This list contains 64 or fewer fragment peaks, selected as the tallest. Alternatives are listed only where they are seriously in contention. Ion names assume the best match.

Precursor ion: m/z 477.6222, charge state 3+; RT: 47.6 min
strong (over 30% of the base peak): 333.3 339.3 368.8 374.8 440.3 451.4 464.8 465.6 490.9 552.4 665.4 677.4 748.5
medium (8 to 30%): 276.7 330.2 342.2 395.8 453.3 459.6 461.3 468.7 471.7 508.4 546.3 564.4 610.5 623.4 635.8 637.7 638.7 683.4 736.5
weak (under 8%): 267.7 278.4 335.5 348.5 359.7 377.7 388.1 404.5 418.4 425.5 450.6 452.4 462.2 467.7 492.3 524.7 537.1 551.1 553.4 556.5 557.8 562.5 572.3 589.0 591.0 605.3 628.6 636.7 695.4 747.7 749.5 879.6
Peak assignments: 748.5 b(5); 451.4 y(1); 374.8 b(5) 2+; 552.4 y(2); 677.4 b(4); 440.3 b(6) 2+; 490.9 b(7) 2+; 339.3 b(4) 2+; 564.4 b(3); 342.2 y(3) 2+; 736.5 y(4)-H2O; 330.2 b(4)-H2O 2+; 683.4 y(3); 471.7 precursor-H2O 3+; 546.3 b(3)-H2O; 276.7 y(2) 2+; 749.5 b(5) isotope; 553.4 y(2) isotope; 452.4 y(1) isotope; 879.6 b(6); 377.7 y(4) 2+
Proposed sequence: [+304.2071]-ASTLAMTK[+304.2071] (confident, 98%)
Mods: a TMTpro tag on the N-terminus and a TMTpro tag on K8; Share of listed intensity explained: 55%; Bonds covered: 5 of 7; Protein: Golgin subfamily A member 3 (GOLGA3, Q08378); Location: 201-208; Stretches of unproven order: A1-T3

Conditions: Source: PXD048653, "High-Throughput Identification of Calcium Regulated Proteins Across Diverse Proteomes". Species sampled: Homo sapiens. Recorded for this sample: strain: HEK293T; material: cell lysate, soluble fraction after heating; treatment: thermal gradient 42-62 °C (PISA); fraction: 2. Peptides were produced with trypsin as the protease. The measurements used Orbitrap Eclipse as the mass spectrometer and CID for fragmentation. Expect fragment mass errors of up to 0.5 m/z.